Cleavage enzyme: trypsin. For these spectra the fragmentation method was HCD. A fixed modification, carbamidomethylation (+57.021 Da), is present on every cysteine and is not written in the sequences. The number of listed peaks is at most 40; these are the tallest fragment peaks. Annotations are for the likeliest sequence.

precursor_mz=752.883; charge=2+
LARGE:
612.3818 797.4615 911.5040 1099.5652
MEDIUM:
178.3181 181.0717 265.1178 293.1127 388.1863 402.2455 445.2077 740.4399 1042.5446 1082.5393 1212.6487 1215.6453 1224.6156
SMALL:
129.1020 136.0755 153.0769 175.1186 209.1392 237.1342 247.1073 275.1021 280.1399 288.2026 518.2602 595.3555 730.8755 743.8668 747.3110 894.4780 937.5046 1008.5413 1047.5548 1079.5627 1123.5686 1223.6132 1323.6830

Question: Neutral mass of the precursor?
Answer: 1503.751 Da. Working: subtract the proton mass 1.00728 from the m/z, then multiply by 2.

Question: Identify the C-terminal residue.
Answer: That is arginine (R).

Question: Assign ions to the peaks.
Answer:
175.1186,y1
288.2026,y2
402.2455,y3
612.3818,y5
740.4399,y6
797.4615,y7
911.5040,y8
1042.5446,y9
1099.5652,y10
1212.6487,y11
293.1127,b2
595.3555,y5-NH3
894.4780,y8-NH3
1082.5393,y10-NH3
275.1021,b2-H2O
388.1863,b3-H2O
445.2077,b4-H2O
747.3110,b7-H2O
265.1178,a2
136.0755,immonium Y

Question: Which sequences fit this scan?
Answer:
* EYLGMNGQPLNLR - near certain, 99%

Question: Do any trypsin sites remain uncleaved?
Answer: It has none.

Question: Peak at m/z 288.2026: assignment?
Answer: m/z 288.2026 = y2; the last 2 residues (LR), charge 1+.

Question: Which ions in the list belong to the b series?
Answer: b2.

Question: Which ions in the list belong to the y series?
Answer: y1, y2, y3, y5, y6, y7, y8, y9, y10 and y11.